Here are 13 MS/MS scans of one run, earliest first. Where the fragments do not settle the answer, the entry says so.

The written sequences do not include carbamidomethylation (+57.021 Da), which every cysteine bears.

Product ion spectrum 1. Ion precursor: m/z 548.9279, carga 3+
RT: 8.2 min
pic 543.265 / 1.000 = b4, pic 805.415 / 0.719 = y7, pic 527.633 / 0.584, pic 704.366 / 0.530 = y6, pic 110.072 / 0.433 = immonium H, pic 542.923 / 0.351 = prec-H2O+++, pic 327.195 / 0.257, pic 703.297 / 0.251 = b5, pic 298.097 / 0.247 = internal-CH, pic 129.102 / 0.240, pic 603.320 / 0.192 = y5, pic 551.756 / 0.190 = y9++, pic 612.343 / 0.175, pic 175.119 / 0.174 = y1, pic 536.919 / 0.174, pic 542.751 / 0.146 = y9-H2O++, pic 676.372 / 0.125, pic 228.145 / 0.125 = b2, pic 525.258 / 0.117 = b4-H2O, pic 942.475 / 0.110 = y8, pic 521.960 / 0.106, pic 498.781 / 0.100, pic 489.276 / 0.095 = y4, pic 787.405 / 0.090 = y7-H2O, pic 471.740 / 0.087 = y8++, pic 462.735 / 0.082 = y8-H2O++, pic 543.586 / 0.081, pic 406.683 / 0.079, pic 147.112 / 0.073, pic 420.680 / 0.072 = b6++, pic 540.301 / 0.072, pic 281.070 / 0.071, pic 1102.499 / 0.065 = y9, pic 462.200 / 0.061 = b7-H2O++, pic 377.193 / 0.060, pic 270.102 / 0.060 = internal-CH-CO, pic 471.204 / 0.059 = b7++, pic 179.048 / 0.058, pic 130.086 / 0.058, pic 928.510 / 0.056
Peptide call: RAPW[+31.9898]CHTTNSQVR
Match confidence: fairly confident, 90%

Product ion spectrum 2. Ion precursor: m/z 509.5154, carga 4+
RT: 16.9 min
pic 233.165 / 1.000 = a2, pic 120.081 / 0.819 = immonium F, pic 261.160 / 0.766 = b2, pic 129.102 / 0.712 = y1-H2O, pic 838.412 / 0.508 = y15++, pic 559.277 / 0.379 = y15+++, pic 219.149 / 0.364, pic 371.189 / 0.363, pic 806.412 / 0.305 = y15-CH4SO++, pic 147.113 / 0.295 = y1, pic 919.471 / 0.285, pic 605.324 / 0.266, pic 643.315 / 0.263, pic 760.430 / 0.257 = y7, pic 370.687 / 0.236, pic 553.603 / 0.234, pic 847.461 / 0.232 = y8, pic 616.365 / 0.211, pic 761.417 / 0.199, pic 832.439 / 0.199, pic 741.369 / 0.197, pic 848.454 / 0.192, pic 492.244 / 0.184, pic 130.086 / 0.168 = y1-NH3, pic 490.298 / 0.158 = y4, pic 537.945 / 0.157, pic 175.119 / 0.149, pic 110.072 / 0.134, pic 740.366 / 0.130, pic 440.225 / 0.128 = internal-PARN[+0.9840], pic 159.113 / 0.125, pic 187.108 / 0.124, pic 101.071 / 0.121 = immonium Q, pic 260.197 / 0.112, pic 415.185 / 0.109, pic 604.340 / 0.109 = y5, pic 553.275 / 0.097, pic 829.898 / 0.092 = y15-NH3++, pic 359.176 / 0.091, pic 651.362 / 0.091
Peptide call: IFVPARN[+0.9840]NM[+15.9949]QSGVNNTKK
Match confidence: doubtful, 15%
Could also be: IFVPARNN[+0.9840]M[+15.9949]QSGVNNTKK, doubtful, 10%; IFVPARNNM[+15.9949]Q[+0.9840]SGVNNTKK, doubtful, 5%; IFVPARNNM[+15.9949]QSGVN[+0.9840]NTKK, doubtful, 5%
Too few site-determining ions to place the modification firmly.

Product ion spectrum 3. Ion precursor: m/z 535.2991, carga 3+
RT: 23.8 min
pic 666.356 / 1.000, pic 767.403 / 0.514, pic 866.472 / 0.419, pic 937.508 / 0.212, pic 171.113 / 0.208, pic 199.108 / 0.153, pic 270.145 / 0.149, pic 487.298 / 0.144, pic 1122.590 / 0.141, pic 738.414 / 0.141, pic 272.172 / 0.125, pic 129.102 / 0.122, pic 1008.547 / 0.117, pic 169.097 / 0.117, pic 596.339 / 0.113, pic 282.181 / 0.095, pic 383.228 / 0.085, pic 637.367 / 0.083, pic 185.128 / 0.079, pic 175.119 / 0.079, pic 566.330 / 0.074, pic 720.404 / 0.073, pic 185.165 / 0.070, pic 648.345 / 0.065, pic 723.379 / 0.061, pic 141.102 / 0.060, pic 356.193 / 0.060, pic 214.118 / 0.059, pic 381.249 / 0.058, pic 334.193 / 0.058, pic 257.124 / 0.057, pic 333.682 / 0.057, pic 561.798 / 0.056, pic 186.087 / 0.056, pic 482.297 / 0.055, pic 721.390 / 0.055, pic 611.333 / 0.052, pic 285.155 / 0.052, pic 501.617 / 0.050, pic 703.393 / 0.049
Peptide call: unidentified

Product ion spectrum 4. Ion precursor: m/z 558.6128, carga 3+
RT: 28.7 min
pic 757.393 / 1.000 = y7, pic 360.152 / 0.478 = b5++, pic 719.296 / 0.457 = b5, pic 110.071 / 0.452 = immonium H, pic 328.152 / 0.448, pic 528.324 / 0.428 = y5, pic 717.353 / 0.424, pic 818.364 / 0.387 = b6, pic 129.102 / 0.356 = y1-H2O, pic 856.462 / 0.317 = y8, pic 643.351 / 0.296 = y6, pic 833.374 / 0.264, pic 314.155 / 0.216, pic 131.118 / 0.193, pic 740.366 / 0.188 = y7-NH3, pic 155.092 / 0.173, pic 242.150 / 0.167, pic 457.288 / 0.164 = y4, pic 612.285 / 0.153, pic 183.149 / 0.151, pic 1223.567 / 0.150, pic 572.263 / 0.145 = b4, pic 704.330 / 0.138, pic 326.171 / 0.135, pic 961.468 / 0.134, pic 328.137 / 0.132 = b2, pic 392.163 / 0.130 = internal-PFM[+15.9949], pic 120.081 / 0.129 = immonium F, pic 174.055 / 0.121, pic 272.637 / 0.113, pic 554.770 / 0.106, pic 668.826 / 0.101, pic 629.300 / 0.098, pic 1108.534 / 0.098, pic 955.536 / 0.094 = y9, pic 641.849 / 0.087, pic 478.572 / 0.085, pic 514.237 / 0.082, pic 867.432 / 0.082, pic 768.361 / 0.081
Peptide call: HW[+3.9949]PFM[+15.9949]VVNDAGRPK
Match confidence: fairly confident, 85%

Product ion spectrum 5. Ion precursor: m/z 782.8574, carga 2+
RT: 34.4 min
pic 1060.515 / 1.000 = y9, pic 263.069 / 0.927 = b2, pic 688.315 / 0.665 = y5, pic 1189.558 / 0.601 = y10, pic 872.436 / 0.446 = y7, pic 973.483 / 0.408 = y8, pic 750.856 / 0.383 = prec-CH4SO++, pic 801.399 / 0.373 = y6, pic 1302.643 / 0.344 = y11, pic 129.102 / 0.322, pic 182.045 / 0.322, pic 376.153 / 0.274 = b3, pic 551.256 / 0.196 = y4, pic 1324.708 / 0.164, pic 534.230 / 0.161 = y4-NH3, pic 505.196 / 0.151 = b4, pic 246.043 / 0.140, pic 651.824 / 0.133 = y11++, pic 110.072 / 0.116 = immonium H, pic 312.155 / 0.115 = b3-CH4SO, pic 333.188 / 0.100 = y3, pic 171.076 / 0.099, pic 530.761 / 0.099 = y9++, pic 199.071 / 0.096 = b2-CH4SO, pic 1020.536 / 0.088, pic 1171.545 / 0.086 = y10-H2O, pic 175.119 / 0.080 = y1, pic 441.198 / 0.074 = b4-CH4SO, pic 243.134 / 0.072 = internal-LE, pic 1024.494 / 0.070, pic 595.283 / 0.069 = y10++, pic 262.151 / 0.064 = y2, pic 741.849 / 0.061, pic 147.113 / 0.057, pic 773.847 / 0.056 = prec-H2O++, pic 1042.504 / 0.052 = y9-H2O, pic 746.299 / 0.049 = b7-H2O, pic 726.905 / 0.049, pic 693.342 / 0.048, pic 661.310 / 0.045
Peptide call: DM[+15.9949]LESTAIHW[+31.9898]ASR
Match confidence: fairly confident, 90%

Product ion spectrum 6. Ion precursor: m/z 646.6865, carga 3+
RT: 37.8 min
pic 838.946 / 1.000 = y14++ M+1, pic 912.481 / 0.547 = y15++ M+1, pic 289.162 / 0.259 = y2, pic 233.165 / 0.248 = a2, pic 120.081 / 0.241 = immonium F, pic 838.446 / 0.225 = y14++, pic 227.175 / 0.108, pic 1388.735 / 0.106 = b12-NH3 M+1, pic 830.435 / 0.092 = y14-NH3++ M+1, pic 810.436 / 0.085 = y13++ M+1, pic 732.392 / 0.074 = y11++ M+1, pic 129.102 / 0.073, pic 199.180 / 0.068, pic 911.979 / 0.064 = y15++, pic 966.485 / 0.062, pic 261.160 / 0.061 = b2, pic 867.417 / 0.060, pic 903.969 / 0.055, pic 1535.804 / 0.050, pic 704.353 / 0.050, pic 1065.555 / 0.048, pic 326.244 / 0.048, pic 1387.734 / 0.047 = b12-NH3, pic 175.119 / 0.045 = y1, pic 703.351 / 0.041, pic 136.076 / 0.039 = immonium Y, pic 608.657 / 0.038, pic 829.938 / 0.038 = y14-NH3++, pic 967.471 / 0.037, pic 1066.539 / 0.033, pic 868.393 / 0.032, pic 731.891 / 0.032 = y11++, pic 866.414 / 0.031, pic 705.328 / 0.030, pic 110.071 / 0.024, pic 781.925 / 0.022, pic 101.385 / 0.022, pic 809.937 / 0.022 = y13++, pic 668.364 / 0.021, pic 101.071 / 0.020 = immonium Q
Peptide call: IFGGVQQLREIYKDNR with an M+2 precursor
Match confidence: fairly confident, 90%

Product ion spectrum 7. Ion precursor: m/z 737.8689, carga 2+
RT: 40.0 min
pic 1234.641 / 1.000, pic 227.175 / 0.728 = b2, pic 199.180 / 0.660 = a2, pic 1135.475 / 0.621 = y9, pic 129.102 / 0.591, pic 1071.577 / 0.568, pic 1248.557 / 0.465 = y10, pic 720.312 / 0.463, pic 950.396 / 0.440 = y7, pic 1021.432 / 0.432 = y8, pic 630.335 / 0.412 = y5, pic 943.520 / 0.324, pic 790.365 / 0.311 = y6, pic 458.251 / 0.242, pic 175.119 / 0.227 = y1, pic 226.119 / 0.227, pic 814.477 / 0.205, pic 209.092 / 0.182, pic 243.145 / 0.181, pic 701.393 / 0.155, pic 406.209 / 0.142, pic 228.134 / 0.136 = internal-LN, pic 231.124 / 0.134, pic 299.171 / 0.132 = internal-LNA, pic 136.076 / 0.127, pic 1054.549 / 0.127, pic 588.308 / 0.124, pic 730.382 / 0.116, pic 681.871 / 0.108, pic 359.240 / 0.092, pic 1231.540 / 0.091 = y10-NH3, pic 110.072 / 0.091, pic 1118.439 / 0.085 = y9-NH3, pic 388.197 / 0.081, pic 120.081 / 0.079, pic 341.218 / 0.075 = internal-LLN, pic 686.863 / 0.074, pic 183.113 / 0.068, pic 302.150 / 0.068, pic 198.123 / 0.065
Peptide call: ILLNACCP[+15.9949]GWVR
Match confidence: tentative, 45%
Could also be: ILLNACCPGW[+15.9949]VR, doubtful, 30%
Too few site-determining ions to place the modification firmly.

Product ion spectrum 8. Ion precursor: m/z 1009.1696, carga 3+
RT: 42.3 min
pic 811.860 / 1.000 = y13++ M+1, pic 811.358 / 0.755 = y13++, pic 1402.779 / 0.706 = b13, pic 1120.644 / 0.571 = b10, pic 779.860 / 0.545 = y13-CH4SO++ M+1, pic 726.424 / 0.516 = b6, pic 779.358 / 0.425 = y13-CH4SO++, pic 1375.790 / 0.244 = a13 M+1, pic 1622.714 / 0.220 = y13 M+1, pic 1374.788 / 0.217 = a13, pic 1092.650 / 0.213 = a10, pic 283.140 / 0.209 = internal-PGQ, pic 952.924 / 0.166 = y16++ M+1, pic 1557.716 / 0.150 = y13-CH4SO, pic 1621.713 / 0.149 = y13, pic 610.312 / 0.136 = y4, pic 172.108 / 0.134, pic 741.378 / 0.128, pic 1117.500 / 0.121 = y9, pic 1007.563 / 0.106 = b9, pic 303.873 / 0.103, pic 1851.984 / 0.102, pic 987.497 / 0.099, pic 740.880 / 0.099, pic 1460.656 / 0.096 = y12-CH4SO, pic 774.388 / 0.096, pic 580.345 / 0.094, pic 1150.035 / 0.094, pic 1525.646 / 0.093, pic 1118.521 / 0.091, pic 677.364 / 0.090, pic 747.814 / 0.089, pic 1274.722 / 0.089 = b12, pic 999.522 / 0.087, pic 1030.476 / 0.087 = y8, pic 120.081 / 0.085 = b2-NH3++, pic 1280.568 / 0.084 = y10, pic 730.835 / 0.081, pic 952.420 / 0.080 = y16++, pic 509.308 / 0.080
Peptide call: VRLQTQPPSLPGQPPM[+15.9949]YSGTFDCFRK with an M+2 precursor
Match confidence: leaning, 80%

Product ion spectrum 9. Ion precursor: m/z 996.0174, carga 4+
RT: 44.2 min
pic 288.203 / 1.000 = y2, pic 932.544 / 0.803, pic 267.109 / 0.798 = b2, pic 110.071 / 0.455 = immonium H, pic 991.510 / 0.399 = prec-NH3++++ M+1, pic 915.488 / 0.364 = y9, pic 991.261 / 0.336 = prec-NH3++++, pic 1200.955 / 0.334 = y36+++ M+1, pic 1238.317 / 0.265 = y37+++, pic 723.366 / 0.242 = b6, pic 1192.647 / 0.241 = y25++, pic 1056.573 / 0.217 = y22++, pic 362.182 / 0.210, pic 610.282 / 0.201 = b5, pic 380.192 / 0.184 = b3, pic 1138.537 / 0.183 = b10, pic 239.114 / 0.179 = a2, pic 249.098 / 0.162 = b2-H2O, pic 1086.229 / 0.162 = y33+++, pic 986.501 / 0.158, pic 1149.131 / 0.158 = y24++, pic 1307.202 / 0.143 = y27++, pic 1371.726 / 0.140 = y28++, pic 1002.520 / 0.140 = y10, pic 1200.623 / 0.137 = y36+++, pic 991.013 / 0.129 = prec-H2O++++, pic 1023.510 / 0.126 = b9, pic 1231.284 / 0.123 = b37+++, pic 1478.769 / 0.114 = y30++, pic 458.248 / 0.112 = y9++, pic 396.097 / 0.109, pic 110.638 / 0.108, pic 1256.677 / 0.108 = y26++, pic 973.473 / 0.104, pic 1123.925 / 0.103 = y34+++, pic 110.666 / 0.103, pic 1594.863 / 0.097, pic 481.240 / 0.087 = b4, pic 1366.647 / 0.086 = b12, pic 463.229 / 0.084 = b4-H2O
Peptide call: HELTEISNVDVETQSGKTVIRLPSGSGAASPTGSAVDIR with an M+2 precursor
Match confidence: fairly confident, 90%

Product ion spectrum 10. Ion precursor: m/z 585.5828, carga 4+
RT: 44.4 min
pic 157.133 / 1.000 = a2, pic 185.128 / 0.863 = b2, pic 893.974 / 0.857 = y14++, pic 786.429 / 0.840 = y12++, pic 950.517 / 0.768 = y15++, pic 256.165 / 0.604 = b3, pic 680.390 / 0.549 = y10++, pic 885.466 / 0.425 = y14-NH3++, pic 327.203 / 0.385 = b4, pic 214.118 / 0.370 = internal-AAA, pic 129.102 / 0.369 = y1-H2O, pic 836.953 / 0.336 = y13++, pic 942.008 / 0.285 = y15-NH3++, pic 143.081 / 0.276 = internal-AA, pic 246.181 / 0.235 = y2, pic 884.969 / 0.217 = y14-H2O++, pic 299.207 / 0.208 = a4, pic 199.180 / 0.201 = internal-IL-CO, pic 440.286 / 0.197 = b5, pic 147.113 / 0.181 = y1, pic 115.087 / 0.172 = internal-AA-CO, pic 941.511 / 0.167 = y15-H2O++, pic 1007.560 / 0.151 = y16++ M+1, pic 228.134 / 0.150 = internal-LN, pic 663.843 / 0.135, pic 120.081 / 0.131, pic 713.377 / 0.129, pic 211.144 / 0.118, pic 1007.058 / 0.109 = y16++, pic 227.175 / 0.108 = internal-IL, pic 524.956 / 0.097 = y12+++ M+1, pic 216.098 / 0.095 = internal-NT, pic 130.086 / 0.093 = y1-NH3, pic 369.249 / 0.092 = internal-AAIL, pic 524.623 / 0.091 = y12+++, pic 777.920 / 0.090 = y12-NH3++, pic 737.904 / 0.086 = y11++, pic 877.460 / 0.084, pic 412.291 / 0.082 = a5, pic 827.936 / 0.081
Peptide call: IAAAILNTPDLRKQW[+31.9898]LQEVK
Match confidence: leaning, 80%

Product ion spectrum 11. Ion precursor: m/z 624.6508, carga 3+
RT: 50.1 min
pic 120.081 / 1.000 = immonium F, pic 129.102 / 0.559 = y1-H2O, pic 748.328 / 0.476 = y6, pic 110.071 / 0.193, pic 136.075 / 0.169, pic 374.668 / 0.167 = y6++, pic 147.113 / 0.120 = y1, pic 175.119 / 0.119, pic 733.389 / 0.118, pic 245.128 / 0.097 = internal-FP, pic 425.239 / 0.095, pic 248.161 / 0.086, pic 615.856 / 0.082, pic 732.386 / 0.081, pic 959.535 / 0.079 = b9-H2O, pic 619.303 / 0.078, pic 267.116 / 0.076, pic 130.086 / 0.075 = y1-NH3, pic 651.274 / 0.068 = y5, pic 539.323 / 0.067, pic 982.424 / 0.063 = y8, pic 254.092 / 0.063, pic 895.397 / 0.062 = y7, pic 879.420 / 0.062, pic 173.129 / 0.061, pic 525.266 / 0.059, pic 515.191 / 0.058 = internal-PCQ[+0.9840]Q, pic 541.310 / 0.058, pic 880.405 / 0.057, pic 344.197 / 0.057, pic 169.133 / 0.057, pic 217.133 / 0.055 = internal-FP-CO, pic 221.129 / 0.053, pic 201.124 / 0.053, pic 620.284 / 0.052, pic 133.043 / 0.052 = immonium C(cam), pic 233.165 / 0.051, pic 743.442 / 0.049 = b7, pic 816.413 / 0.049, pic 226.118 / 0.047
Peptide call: KLPVGFTFSFPCQ[+0.9840]QSK
Match confidence: tentative, 55%
Could also be: KLPVGFTFSFPCQQ[+0.9840]SK, doubtful, 35%
Too few site-determining ions to place the modification firmly.

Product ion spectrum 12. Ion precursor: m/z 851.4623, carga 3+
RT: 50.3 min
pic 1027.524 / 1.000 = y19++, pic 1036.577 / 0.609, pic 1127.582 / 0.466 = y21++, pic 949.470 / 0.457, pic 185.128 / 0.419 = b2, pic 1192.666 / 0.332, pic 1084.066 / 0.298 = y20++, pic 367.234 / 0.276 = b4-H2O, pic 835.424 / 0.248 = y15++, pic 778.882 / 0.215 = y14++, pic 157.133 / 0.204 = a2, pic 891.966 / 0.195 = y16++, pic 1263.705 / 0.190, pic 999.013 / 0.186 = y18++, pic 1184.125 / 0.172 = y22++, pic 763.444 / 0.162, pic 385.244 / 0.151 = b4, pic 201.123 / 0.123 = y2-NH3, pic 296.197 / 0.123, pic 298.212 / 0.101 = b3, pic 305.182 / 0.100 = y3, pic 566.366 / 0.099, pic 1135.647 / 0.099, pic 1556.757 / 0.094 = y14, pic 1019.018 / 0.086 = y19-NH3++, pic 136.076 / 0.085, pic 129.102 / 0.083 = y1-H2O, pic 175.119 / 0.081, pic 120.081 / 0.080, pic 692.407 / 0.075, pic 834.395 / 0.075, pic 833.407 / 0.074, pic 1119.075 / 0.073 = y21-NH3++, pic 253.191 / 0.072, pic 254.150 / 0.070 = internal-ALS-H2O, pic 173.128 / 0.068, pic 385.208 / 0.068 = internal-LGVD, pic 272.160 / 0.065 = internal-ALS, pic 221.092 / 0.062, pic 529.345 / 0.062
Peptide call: LALSLGVDIISSVQRPHCSNVSAK with an M+1 precursor
Match confidence: fairly confident, 90%

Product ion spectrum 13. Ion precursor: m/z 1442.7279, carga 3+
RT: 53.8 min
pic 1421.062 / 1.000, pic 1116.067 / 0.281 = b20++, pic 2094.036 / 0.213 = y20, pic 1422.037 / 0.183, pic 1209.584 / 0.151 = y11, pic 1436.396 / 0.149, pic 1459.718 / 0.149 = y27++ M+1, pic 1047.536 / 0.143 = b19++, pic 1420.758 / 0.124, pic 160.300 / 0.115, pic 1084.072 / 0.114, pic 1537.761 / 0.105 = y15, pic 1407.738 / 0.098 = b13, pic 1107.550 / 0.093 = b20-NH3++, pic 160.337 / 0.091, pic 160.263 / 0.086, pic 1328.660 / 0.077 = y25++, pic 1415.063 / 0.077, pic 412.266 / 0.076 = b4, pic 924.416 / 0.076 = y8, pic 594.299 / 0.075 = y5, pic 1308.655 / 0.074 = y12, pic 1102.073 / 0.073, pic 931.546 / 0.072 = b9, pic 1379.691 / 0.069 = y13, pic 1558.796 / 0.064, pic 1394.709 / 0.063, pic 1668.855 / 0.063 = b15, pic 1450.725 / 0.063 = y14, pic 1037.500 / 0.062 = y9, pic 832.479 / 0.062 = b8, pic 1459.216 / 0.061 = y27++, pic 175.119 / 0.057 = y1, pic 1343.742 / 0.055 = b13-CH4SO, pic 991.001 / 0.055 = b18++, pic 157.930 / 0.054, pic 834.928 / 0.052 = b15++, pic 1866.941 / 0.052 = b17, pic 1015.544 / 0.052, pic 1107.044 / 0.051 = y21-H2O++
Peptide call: RAALPSHVVTM[+15.9949]LDNFPTNLHPMSQLSAAVTALNSESNFAR with an M+2 precursor
Match confidence: fairly confident, 90%

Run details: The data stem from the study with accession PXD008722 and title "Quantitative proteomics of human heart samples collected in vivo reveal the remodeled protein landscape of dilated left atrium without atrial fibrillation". Source species: Homo sapiens. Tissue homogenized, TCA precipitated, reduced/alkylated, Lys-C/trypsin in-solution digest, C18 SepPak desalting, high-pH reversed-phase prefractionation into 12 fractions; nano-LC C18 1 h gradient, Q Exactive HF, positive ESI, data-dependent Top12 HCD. Digestion protease: trypsin. Tandem mass spectra were obtained by HCD.